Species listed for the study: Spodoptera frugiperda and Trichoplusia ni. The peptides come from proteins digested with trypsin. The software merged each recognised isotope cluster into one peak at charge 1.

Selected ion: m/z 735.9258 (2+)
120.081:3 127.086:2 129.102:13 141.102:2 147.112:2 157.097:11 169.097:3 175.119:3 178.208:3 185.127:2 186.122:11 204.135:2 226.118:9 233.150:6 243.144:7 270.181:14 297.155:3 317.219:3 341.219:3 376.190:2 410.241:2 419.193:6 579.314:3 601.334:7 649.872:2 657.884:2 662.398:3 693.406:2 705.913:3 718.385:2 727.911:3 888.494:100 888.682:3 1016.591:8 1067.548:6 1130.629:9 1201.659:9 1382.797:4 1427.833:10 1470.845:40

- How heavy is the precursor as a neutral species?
  1469.837 Da = 2 × (m/z − 1.00728).

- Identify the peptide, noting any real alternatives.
  (+43.01)-LLANKPEGGFLIR, probability 0.85 / anything else, probability 0.15

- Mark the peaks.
  y1+ (175.12) | y6+ (662.40) | y8+ (888.49) | y9+ (1016.59) | y10+ (1130.63) | y11+ (1201.66) | y11++ (601.33) | y12++ (657.88) | b1+ (157.10) | b2+ (270.18) | b3+ (341.22) | a1+ (129.10) | parent+ (1470.85) | internal LA (185.13) | internal NK (243.14) | imm. F (120.08)

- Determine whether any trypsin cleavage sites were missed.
  Zero missed sites.

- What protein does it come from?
  Growth factor receptor-bound protein 2 (LOC126912522, A0A2H1WG69, Spodoptera frugiperda), residues 73 to 85 (other genes whose proteins hold it: 1).

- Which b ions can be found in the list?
  b1, b2 and b3.

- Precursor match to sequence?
  theoretical_mz=735.9250; error=+1.1 ppm.